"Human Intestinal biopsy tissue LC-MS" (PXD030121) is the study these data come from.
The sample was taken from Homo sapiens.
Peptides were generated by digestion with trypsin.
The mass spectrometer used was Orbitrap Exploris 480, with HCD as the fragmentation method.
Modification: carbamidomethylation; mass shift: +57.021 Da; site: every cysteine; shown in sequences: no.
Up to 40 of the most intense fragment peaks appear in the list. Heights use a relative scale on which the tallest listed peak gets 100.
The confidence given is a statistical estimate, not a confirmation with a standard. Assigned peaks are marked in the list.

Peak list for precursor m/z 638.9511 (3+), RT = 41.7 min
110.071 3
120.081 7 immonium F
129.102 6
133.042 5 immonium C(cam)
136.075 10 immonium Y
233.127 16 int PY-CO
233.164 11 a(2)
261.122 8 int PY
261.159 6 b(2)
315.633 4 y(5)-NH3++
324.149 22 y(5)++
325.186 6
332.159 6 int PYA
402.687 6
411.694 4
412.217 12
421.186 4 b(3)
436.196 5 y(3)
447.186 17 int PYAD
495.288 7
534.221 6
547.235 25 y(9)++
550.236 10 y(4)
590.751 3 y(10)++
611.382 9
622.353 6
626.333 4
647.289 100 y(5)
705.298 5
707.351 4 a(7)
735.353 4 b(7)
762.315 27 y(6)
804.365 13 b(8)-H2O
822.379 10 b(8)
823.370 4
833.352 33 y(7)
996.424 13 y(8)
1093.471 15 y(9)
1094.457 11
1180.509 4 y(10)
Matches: {"FLCTGGVSPYADPNTCR": 0.99}
Modifications: only the fixed ones
Molecular formula: C81H123N23O27S2
Theoretical neutral mass: 1913.8400 Da
Precursor error: -4.5 ppm
Matched intensity: 81%
Protein: Complement factor B (CFB, P00751)
Protein's organism: Homo sapiens
Stretches of unproven order: F1-L2, T4-V7, T15-R17